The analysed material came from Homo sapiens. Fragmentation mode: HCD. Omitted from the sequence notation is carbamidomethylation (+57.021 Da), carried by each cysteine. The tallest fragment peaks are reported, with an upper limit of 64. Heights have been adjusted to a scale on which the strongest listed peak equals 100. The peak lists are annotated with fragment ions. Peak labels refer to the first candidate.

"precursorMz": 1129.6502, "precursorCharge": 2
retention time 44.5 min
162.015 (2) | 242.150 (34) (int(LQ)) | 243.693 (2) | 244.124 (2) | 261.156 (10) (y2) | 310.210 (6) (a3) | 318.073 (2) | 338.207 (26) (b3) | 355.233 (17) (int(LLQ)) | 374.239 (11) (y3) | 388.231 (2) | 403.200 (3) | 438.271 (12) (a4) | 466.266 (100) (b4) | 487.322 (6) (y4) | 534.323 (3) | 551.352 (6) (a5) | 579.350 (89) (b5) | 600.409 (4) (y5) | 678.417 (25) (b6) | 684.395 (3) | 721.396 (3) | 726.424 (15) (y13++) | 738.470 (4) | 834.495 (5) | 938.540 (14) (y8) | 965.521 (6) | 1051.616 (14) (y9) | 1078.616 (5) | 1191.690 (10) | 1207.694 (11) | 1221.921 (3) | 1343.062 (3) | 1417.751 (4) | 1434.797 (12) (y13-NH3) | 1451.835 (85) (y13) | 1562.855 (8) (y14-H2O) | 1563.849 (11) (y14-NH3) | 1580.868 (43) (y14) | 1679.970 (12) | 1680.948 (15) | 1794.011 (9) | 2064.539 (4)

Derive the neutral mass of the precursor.
2257.286 Da, found by subtracting 1.00728 from the m/z and multiplying the difference by 2.

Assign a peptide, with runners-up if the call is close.
[-17.0265]-QLLQLVEPFGVISNHLILNK 99%

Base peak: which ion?
You are looking at b4 at m/z 466.266, which corresponds to the first 4 residues (QLLQ), charge 1+.

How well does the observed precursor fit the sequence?
Error in ppm: +1.1 (calculated m/z 1129.6490).